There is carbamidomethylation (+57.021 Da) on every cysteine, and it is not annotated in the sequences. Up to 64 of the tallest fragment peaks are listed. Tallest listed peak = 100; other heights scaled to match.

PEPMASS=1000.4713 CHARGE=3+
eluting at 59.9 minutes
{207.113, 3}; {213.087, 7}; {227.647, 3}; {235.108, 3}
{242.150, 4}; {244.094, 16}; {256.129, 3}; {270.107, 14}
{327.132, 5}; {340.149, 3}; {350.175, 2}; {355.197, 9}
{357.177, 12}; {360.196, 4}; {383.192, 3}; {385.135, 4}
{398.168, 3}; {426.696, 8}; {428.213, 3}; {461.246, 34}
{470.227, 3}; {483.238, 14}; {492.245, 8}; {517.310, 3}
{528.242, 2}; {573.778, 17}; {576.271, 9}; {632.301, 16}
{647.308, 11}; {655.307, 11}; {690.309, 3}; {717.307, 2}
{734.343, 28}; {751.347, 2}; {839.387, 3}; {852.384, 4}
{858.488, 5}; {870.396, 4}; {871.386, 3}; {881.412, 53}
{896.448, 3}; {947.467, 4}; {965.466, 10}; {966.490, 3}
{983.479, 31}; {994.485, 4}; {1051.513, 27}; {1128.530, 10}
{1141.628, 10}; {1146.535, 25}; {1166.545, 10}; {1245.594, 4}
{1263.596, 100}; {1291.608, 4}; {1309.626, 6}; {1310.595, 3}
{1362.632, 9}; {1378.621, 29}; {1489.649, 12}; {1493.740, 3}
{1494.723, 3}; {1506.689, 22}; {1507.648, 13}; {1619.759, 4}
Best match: SPAAGSGGPSTLYYAIQDPDGIFSADTGGAR
How sure: 99%
Calculated mass: 2998.3945 Da; Matched intensity: 80%; Backbone bonds with an ion: 18 of 30; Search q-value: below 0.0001; Source protein: Lipoprotein (MXAN_3103, Q1D7R7); Order taken from the database: S1-A3, A4-G7, G8-T11, Y14-A15, G28-R31
Fragment annotation: 360.196 (y4) | 461.246 (y5) | 576.271 (y6) | 647.308 (y7) | 734.343 (y8) | 881.412 (y9) | 994.485 (y10) | 1051.513 (y11) | 1166.545 (y12) | 1263.596 (y13) | 632.301 (y13^2) | 1378.621 (y14) | 1506.689 (y15) | 1619.759 (y16) | 256.129 (b3) | 528.242 (b7) | 870.396 (b11) | 983.479 (b12) | 1146.535 (b13) | 1493.740 (b16) | 717.307 (y8-NH3) | 1245.594 (y13-H2O) | 1489.649 (y15-NH3) | 751.347 (b10-H2O) | 852.384 (b11-H2O) | 965.466 (b12-H2O) | 1128.530 (b13-H2O) | 1291.608 (b14-H2O) | 1362.632 (b15-H2O) | 207.113 (int YA-CO) | 213.087 (int DP) | 235.108 (int YA) | 242.150 (int IQ) | 244.094 (int QD) | 270.107 (int PDG) | 327.132 (int YY) | 357.177 (int IQD) | 383.192 (int PDGI) | 385.135 (int DPDG) | 398.168 (int YYA) | 428.213 (int AIQD)

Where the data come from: The sample was sourced from Myxococcus xanthus DK 1622. The sample: strain: DK1622 derivative. Cleavage enzyme: trypsin. Acquisition was done on Q Exactive.